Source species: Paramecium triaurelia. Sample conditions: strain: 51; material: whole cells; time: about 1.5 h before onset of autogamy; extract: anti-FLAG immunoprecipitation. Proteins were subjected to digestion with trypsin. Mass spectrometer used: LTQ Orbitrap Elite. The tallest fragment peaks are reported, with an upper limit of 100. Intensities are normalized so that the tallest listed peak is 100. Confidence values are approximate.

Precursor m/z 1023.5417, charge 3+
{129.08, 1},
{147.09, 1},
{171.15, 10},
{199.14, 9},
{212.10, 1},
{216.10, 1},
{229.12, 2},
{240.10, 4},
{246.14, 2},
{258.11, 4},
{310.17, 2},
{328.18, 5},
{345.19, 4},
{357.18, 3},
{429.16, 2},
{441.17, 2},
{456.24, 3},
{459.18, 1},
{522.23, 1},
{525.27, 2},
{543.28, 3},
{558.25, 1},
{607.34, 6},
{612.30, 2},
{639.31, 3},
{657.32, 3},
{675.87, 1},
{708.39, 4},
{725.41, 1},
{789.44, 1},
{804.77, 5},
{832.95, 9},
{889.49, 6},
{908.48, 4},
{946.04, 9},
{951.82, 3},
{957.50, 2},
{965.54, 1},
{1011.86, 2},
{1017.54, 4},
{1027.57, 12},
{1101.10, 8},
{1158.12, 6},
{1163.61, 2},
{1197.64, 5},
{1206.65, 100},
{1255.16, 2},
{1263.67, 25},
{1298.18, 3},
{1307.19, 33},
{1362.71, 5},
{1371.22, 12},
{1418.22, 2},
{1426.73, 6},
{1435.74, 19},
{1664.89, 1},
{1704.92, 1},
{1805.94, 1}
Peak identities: 171.15 -> a2, 199.14 -> b2, 212.10 -> NP internal, 216.10 -> QS internal, 229.12 -> VE internal, 240.10 -> EQ-H2O internal, 258.11 -> EQ internal, 357.18 -> VEQ internal, 456.24 -> b4, 459.18 -> EQSN internal, 522.23 -> PNFY internal, 525.27 -> b5-H2O, 543.28 -> b5, 607.34 -> y5, 639.31 -> b6-H2O, 657.32 -> b6, 675.87 -> y12(2+), 708.39 -> y6, 725.41 -> y13(2+), 789.44 -> y14(2+), 832.95 -> y15(2+), 889.49 -> y16(2+), 946.04 -> y17(2+), 957.50 -> y25(3+), 965.54 -> y9, 1017.54 -> prec-H2O(3+), 1027.57 -> y18(2+), 1101.10 -> y19(2+), 1158.12 -> y20(2+), 1197.64 -> y21-H2O(2+), 1206.65 -> y21(2+), 1255.16 -> y22-NH3(2+), 1263.67 -> y22(2+), 1298.18 -> y23-H2O(2+), 1307.19 -> y23(2+), 1362.71 -> y24-NH3(2+), 1371.22 -> y24(2+), 1426.73 -> y25-H2O(2+), 1435.74 -> y25(2+), 1664.89 -> y15
Call: VVEQSNPNFYLISQVTRQGTVTPSLYK
Posterior probability: 0.99
PTMs: none | Molecular formula: C138H218N36O43 | Theoretical neutral mass: 3067.5978 Da | Error: +1.8 ppm | Matched intensity: 89% | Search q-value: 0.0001 | Neutral mass: 3067.603 Da